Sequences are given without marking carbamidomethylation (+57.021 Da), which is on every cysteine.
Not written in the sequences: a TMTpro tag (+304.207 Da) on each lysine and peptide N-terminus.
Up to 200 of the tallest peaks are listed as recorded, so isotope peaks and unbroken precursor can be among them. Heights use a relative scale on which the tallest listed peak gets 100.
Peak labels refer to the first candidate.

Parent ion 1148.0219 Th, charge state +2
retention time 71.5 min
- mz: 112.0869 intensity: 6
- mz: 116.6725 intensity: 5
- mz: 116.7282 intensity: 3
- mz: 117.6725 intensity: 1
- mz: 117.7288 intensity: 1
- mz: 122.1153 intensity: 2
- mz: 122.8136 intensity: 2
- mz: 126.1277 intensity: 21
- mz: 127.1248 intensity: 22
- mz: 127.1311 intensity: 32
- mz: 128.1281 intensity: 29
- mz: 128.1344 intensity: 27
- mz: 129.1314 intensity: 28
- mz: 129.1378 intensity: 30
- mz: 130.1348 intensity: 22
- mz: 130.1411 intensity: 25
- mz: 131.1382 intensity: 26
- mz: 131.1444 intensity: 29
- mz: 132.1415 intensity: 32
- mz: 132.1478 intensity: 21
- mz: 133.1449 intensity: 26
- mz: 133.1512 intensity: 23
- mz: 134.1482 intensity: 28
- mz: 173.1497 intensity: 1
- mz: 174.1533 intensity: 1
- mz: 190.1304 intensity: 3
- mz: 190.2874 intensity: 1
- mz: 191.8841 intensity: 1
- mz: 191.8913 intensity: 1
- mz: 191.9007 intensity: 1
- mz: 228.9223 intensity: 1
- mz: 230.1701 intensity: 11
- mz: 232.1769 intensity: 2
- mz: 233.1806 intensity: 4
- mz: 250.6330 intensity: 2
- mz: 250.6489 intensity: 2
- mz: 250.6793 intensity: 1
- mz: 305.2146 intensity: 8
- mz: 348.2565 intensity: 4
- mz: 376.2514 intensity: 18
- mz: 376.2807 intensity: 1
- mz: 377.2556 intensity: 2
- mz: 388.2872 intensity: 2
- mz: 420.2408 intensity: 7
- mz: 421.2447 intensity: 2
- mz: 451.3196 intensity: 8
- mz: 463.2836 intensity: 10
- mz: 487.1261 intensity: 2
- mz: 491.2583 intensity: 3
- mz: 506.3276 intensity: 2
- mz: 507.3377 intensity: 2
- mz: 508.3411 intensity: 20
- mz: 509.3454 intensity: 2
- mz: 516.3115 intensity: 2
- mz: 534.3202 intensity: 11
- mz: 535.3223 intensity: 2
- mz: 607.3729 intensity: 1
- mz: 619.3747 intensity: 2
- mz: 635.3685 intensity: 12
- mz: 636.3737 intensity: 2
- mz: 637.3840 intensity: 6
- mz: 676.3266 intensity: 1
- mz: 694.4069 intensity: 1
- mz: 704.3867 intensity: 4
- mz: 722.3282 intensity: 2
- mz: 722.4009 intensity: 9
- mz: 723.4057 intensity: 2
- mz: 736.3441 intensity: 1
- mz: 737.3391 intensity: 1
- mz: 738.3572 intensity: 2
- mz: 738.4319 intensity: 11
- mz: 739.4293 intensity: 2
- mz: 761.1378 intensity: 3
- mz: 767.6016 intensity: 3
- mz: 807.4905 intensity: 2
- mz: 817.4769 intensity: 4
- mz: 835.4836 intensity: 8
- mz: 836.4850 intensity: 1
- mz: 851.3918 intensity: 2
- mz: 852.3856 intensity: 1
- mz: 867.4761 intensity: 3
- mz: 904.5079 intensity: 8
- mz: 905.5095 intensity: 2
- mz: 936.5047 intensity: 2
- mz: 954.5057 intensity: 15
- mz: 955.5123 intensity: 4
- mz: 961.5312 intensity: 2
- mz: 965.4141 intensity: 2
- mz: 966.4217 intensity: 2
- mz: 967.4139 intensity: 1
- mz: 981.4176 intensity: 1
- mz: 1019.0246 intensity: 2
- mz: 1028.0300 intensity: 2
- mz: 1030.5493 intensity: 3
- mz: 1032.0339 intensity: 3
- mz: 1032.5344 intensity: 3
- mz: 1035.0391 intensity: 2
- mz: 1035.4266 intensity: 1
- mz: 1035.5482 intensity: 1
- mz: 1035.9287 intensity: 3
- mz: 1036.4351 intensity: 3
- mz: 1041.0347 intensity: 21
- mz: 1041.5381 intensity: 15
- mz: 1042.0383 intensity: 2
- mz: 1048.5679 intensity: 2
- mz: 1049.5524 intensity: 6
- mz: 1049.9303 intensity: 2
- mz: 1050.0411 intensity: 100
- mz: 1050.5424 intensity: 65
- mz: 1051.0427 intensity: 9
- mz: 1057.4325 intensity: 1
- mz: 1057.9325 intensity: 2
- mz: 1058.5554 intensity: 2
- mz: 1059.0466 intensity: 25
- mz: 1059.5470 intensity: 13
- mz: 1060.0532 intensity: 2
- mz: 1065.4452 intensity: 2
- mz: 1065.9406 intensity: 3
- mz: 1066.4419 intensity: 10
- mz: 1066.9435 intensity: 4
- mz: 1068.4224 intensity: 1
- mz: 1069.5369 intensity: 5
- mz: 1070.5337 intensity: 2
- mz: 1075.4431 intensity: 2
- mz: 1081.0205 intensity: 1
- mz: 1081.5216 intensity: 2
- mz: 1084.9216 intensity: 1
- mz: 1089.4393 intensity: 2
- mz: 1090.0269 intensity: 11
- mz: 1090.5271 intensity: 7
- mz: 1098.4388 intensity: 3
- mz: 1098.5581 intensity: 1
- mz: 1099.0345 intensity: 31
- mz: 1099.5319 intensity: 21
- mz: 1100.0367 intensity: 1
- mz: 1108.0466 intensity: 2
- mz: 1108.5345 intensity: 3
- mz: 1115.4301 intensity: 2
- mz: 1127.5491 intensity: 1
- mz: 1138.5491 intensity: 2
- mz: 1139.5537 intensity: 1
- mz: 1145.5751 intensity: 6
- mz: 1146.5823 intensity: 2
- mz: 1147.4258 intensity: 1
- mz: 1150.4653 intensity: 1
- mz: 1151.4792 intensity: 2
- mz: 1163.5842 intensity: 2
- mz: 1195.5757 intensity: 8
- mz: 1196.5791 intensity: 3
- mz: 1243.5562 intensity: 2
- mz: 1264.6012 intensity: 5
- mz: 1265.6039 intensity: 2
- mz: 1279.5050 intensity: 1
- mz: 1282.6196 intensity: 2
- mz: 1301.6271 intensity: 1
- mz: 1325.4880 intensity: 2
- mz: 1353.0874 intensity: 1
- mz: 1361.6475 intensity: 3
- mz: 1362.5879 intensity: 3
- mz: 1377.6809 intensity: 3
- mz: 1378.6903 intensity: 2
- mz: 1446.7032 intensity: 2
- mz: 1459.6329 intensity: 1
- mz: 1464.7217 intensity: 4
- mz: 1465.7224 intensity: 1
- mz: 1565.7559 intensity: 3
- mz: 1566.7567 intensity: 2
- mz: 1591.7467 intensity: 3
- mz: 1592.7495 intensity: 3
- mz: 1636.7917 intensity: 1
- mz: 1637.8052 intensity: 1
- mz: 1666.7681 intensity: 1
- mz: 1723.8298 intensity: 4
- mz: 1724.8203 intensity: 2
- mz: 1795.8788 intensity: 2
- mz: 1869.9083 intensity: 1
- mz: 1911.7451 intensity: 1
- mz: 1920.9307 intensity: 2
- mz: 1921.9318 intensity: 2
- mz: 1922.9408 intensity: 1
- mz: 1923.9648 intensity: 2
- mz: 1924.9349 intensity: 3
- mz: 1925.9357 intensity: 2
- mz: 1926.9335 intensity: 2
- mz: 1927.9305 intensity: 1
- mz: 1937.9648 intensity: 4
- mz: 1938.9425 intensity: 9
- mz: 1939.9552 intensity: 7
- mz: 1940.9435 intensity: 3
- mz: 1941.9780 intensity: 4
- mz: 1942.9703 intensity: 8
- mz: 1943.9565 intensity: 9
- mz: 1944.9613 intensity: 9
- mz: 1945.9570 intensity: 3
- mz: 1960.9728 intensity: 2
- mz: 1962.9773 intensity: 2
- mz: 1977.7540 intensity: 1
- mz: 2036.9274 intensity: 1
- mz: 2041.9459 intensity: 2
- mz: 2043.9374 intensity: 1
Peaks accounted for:
- y1, 451.32
- y2, 508.34
- y3, 637.38
- y4, 738.43
- y5, 867.48
- y6, 954.51
- y7, 1069.54
- b1, 376.25
- b2, 463.28
- b3, 534.32
- b4, 635.37
- b5, 722.40
- b6, 835.48
- y3-H2O, 619.37
- y8-H3PO4, 1138.55
- y9-H3PO4, 1195.58
- b3-H2O, 516.31
- b5-H2O, 704.39
- b6-H2O, 817.48
- b7-H3PO4, 904.51
- b8-H3PO4, 961.53
- b10-H3PO4, 1243.56
- b12-H3PO4, 1459.63
- a1, 348.26
- a3, 506.33
- a4, 607.37
- a5, 694.41
- a6, 807.49
- p-H3PO4++, 1099.03
- intact tag, 305.21
- reporter ion, 126.13
- reporter ion, 127.12
- reporter ion, 127.13
- reporter ion, 128.13
- reporter ion, 128.13
- reporter ion, 129.13
- reporter ion, 129.14
- reporter ion, 130.13
- reporter ion, 130.14
- reporter ion, 131.14
- reporter ion, 131.14
- reporter ion, 132.14
- reporter ion, 132.15
- reporter ion, 133.14
- reporter ion, 133.15
- reporter ion, 134.15
- b1 iso1, 377.26
- y2 iso1, 509.35
- b3 iso1, 535.32
- b4 iso1, 636.37
- b5 iso1, 723.41
- y4 iso1, 739.43
- b6 iso1, 836.49
- b7-H3PO4 iso1, 905.51
- y6 iso1, 955.51
- y7 iso1, 1070.53
- p-H3PO4++ iso1, 1099.53
- p-H3PO4++ iso2, 1100.04
- y8-H3PO4 iso1, 1139.55
- y9-H3PO4 iso1, 1196.58
Rank 1: ASATSLS[Phospho]GS[Phospho]DSETEGK - 0.98
Modified residues: phosphorylation on S7 and phosphorylation on S9
Chemical formula: C75[13C]14H151N19[15N]4O42P2
Calculated mass: 2294.0213 Da
Precursor error: +3.4 ppm
Observed mass: 2294.029 Da

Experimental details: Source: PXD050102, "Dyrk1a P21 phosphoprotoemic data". Taxon: Mus musculus. Whole brains snap-frozen, trypsin-digested, fractionated by solid-phase extraction; phosphopeptides enriched by site-specific antibody immunoaffinity (protein A beads); LC-MS/MS on Orbitrap Fusion. Sample details: material: whole brain; time: postnatal day 21; extract: phosphopeptide immunoaffinity enrichment. Enzymatic digestion was performed using trypsin. The instrument in this experiment was Orbitrap Fusion; ions were fragmented by HCD.